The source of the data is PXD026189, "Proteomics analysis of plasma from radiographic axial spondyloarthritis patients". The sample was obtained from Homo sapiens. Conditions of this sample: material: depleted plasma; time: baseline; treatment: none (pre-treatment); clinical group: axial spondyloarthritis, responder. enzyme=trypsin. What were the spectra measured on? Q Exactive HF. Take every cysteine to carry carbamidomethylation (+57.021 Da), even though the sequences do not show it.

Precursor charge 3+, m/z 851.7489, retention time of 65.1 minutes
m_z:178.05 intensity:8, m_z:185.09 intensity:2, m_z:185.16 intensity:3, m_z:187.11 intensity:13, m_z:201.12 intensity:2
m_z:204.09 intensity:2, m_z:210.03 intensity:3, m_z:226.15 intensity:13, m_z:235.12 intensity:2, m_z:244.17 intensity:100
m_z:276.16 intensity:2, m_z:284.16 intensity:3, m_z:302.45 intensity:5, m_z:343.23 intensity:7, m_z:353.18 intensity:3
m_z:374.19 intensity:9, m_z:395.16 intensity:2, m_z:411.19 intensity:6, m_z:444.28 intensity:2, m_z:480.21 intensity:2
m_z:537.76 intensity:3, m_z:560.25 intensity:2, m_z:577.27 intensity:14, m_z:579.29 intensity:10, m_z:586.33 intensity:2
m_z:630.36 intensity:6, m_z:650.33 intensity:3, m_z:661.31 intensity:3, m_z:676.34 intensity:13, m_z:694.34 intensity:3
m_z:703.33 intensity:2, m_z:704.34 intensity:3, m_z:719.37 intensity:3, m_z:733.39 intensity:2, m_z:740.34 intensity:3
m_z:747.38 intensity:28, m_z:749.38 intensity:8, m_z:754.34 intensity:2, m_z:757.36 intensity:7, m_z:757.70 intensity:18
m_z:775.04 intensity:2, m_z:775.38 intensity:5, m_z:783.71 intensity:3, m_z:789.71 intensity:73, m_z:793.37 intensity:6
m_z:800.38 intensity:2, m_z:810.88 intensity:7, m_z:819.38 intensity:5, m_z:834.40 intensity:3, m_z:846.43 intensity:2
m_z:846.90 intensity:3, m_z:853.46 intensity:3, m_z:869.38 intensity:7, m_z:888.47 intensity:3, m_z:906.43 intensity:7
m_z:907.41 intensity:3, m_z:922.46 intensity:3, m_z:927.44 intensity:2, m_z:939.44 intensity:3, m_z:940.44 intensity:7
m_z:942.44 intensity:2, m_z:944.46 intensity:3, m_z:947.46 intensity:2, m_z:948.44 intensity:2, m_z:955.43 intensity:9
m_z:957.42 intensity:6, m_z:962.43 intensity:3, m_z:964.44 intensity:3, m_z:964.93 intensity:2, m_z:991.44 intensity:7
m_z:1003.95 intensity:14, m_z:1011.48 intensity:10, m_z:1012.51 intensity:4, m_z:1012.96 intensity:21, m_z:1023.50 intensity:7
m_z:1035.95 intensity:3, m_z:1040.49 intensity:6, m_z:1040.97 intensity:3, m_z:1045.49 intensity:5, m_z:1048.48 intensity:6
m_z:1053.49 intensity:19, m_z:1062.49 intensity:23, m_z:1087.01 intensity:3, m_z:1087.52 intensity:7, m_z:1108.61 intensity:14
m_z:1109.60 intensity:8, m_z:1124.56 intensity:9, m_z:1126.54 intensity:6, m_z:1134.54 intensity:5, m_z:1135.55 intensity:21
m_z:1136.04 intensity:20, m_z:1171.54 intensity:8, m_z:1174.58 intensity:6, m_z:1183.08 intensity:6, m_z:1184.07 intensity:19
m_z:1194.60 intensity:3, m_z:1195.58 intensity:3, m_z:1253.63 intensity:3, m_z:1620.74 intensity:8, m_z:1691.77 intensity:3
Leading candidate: SVPPSASHVAPTETFTYEWTVPK and a sodium ion in place of a proton (+21.982 Da), position not fixed by the fragments (90%)
Protein: Ceruloplasmin (CP, P00450)
Protein positions: 501-523
Organism: Homo sapiens
Peak annotations: 187.11 = b2 | 226.15 = y2-18 | 244.17 = y2 | 284.16 = b3 | 343.23 = y3 | 353.18 = int PPSA | 444.28 = y4 | 577.27 = y9-17(2+) | 579.29 = int PSASHV | 630.36 = y5 | 703.33 = y11-17(2+) | 757.36 = y20(3+) | 757.70 = y20(3+) M+1 | 789.71 = y21(3+) | 810.88 = y13(2+) | 922.46 = y7 | 962.43 = b18(2+) | 1012.51 = b11-18 | 1023.50 = y8 | 1087.01 = y19(2+) | 1087.52 = y19(2+) M+1 | 1126.54 = y20-18(2+) | 1135.55 = y20(2+) | 1184.07 = y21(2+) | 1253.63 = y10-18 | 1620.74 = y13 | 1691.77 = y14